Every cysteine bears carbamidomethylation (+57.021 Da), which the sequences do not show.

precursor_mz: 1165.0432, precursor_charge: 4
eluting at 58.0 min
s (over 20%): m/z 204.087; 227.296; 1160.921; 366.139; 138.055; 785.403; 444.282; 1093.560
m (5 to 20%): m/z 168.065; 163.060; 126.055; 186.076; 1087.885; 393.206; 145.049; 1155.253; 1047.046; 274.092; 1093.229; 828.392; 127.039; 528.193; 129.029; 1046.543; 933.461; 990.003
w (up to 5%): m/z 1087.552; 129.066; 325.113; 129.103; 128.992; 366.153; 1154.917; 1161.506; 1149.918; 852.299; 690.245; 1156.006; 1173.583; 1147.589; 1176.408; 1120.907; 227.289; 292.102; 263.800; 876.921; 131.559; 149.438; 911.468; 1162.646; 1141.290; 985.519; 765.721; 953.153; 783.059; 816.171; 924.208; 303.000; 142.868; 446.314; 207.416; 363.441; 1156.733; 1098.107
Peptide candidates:
1. IEFDERGNVISSHGNPILLNSSIPEDPSIK plus an N-glycan near 1378 Da; its composition is open, taking the precursor as the M+1 isotope peak, 0.90
Measured neutral mass: 4656.144 Da
Peak assignments:
129.103: y1-18
138.055: ox HexNAc fragment
168.065: ox HexNAc-2H2O
186.076: ox HexNAc-H2O
204.087: ox HexNAc
366.139: ox HexHexNAc
393.206: y7^2
444.282: y4
528.193: ox Hex2HexNAc
785.403: y7
828.392: b15^2
876.921: b16^2
933.461: b17^2
985.519: y9
990.003: b18^2
1046.543: b19^2
1047.046: b19^2+i
1093.229: Y0^3
1093.560: Y0^3+i
1160.921: Y1^3
1173.583: b10

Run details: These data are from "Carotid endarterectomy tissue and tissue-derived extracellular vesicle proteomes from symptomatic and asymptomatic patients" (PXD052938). Sample origin: Homo sapiens. Protein cleavage by trypsin. Fragmentation: HCD; instrument: Orbitrap Exploris 480.